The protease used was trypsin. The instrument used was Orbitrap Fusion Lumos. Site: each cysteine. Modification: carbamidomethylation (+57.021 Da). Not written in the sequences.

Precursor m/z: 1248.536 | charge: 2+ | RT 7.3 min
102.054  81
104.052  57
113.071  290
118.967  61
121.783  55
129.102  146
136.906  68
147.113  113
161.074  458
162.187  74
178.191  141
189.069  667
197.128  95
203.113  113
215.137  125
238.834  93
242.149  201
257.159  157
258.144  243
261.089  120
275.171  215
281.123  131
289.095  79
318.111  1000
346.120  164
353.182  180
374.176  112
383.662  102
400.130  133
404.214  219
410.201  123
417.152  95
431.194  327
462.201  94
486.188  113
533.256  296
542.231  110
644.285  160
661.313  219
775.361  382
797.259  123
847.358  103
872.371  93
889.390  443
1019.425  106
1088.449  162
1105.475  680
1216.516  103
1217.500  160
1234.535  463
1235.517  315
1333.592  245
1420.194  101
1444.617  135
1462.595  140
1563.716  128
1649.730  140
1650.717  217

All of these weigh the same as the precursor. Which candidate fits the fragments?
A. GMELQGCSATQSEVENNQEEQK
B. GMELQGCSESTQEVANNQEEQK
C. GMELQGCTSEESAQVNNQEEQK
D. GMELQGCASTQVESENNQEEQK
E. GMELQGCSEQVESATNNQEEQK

The answer is D, GMELQGCASTQVESENNQEEQK. Matching the b and y ions to the spectrum gives 11 for A, 10 for B, 10 for C, 15 for D and 10 for E.

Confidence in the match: firm, 99%
Ions assigned: {"102.054": "imm. E", "104.052": "imm. M", "129.102": "y1-H2O", "147.113": "y1", "161.074": "a2", "189.069": "b2", "242.149": "internal LQ", "257.159": "y2-H2O", "258.144": "y2-NH3", "261.089": "internal ME", "275.171": "y2", "289.095": "internal GCA", "318.111": "b3", "346.120": "internal QGC", "374.176": "internal MEL", "404.214": "y3", "417.152": "internal QGCA", "431.194": "b4", "533.256": "y4", "542.231": "b5-NH3", "644.285": "y5-NH3", "661.313": "y5", "775.361": "y6", "847.358": "b8", "872.371": "y7-NH3", "889.390": "y7", "1088.449": "y9-NH3", "1105.475": "y9", "1216.516": "y10-H2O", "1217.500": "y10-NH3", "1234.535": "y10", "1333.592": "y11", "1444.617": "y12-NH3", "1649.730": "y14"}